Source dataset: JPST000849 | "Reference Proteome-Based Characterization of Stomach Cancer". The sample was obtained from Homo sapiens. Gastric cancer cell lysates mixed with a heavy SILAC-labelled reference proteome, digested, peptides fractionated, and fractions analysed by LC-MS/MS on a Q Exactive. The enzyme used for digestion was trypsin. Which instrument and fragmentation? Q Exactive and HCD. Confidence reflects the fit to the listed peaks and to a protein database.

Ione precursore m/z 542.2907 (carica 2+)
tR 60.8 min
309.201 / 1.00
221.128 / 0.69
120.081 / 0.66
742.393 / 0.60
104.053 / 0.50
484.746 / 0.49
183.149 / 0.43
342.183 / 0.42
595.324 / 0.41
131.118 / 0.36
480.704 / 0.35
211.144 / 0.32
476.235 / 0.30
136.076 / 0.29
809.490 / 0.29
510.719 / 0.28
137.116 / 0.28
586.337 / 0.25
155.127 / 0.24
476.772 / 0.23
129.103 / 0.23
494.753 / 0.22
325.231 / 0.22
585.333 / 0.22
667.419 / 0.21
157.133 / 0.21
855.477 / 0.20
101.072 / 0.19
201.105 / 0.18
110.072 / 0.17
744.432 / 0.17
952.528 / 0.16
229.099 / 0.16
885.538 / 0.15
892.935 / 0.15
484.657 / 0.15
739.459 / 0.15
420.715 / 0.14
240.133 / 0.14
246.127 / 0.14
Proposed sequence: MPLFGASAPGK(+8), probability 99%
Mods: a heavy SILAC label on K11
Theoretical neutral mass: 1082.5674 Da
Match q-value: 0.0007
Source protein: Protein AHNAK2 (AHNAK2, Q8IVF2)
Residues: 682-692
Precursor neutral mass: 1082.567 Da
What each peak is:
104.053: immonium M
120.081: immonium F
137.116: y_1-H2O
155.127: y_1
201.105: a_2
229.099: b_2
309.201: y_3
342.183: b_3
476.772: y_10^2+
595.324: y_7
742.393: y_8
855.477: y_9
952.528: y_10